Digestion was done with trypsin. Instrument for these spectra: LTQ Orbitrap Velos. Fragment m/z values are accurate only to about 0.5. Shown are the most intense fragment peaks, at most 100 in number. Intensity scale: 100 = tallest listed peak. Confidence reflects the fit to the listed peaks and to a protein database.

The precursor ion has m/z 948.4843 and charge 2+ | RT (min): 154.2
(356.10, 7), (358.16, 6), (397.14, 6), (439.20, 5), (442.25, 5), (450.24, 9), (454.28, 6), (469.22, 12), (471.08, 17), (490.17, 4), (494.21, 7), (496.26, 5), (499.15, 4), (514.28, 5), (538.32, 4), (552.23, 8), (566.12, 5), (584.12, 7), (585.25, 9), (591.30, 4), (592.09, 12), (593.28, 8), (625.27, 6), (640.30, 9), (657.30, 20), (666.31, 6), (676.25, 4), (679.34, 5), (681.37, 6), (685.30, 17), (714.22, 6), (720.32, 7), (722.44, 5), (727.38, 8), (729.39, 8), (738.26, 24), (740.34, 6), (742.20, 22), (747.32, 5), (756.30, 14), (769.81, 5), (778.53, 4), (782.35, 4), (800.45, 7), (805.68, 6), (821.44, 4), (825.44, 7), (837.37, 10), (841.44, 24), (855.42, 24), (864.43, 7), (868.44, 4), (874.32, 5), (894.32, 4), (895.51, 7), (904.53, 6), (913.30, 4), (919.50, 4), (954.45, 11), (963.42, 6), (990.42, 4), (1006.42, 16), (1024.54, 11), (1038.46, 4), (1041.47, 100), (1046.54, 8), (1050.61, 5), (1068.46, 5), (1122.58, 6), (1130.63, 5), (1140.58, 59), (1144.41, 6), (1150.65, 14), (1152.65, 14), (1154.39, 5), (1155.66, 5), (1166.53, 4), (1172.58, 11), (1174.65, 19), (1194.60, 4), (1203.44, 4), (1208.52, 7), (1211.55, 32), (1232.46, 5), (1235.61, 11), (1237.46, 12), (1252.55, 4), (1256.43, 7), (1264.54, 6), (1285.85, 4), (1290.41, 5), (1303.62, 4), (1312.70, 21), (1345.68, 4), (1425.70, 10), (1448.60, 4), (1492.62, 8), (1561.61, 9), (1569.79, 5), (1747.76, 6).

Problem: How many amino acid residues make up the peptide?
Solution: 17 residues.

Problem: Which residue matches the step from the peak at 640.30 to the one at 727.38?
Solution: The gap comes to 87.08. The residue that fits is serine (S), residue mass 87.03.

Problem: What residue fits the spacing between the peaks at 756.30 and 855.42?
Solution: A gap of 99.12 fits valine (V), residue mass 99.07.

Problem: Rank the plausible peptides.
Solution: DPEELTAVSLNSWGHLK
Certainty: 99%
Not ruled out: none found

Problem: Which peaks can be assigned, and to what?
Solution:
y3: 397.14
y4: 454.28
y5: 640.30
y6: 727.38
y7: 841.44
y8: 954.45
y9: 1041.47
y10: 1140.58
y11: 1211.55
y12: 1312.70
y13: 1425.70
b4: 471.08
b6: 685.30
b7: 756.30
b8: 855.42
y9-NH3: 1024.54
y10-H2O: 1122.58
y11-NH3: 1194.60
b5-H2O: 566.12
b7-H2O: 738.26
b8-H2O: 837.37
a6: 657.30

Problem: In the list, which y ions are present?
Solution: y3, y4, y5, y6, y7, y8, y9, y10, y11, y12 and y13.

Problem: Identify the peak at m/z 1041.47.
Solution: At m/z 1041.47: y9, corresponding to the last 9 residues (SLNSWGHLK), charge 1+.

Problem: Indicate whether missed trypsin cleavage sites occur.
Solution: Missed sites: 0.